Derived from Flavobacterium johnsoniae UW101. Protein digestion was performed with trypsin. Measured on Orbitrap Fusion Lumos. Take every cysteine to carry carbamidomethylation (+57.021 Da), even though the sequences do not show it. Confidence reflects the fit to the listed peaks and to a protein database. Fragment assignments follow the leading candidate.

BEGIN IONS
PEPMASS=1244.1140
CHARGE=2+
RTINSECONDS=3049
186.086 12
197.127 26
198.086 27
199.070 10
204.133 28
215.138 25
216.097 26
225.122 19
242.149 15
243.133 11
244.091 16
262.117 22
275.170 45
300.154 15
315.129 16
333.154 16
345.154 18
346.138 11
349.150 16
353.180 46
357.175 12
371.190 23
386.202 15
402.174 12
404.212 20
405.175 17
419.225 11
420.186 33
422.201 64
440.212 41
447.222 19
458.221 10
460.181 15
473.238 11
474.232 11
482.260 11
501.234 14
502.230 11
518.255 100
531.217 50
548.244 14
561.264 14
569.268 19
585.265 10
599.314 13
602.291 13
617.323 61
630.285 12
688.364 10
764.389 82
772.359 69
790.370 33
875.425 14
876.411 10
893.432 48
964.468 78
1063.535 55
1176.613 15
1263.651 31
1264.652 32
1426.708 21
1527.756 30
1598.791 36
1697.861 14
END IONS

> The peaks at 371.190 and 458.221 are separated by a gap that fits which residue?
The residue mass of serine (S) is 87.032, which matches the gap of 87.031.

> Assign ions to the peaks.
186.09 int(NA), 198.09 int(QS-H2O), 204.13 y2+, 215.14 a2+, 216.10 int(QS), 225.12 b2-H2O+, 242.15 int(IQ), 243.13 b2+, 244.09 int(NE), 262.12 int(FN), 275.17 y3+, 300.15 int(VAE), 315.13 int(NEA), 333.15 int(FNA), 349.15 int(SFN), 353.18 b3-H2O+, 371.19 b3+, 386.20 y4-H2O+, 404.21 y4+, 420.19 int(SFNA), 440.21 b4-H2O+, 447.22 int(VAEF), 458.22 b4+, 518.26 y5+, 599.31 y6-H2O+, 617.32 y6+, 764.39 y7+, 772.36 b7-H2O+, 790.37 b7+, 875.43 y8-H2O+, 876.41 y8-NH3+, 893.43 y8+, 964.47 y9+, 1063.54 y10+, 1176.61 y11+, 1263.65 y12+, 1264.65 y12+ isotope, 1426.71 y13+, 1527.76 y14+, 1598.79 y15+, 1697.86 y16+

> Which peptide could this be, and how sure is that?
EIQSFNAVATYSIVAEFVNEAGK (0.99)

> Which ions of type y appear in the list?
y2, y3, y4, y5, y6, y7, y8, y9, y10, y11, y12, y13, y14, y15 and y16.

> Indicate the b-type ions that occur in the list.
b2, b3, b4 and b7.

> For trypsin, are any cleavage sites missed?
The peptide contains none.